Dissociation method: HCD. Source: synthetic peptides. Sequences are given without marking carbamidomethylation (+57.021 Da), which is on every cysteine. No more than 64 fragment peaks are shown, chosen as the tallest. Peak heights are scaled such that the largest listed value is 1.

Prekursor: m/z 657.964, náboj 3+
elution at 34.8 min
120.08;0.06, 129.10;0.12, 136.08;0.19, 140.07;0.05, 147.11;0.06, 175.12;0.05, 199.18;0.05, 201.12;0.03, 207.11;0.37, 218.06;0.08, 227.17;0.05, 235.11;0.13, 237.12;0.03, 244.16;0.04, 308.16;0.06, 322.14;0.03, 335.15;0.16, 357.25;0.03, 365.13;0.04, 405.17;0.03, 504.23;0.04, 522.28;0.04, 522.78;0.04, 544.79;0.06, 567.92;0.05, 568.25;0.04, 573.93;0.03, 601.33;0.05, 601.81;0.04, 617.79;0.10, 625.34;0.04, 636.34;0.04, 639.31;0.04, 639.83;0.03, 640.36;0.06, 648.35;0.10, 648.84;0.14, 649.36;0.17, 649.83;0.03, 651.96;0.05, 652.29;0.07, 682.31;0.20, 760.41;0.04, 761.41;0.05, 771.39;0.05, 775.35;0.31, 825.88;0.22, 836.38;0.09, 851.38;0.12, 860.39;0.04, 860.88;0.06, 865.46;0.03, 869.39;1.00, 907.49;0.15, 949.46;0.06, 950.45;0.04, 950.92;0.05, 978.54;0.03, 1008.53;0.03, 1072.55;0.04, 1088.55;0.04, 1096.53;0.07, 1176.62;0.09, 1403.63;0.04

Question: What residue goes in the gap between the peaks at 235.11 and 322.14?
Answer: The separation is 87.03, consistent with serine (S) at residue mass 87.03.

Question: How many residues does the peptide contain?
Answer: Number of residues: 15.

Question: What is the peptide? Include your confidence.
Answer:
1) AYSTWENIRCLQDCR [near certain, 99%]

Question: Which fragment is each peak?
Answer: imm. Y 136.08, y1 175.12, a2 207.11, b2 235.11, b3 322.14, y2 335.15, b4-H2O 405.17, y7 2+ 504.23, y9 2+ 617.79, prec-H2O 3+ 651.96, prec-NH3 3+ 652.29, y10 2+ 682.31, y11 2+ 775.35, y12 2+ 825.88, y13-H2O 2+ 860.39, y13-NH3 2+ 860.88, y13 2+ 869.39, y14 2+ 950.92

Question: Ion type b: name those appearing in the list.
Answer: b2 and b3.

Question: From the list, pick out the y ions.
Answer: y1, y2, y7, y9, y10, y11, y12, y13 and y14.

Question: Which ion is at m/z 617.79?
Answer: The annotation at m/z 617.79 is y9 2+, which stands for the last 9 residues (NIRCLQDCR), charge 2+.

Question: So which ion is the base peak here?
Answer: m/z 869.39 corresponds to y13 2+, i.e. the last 13 residues (STWENIRCLQDCR), charge 2+.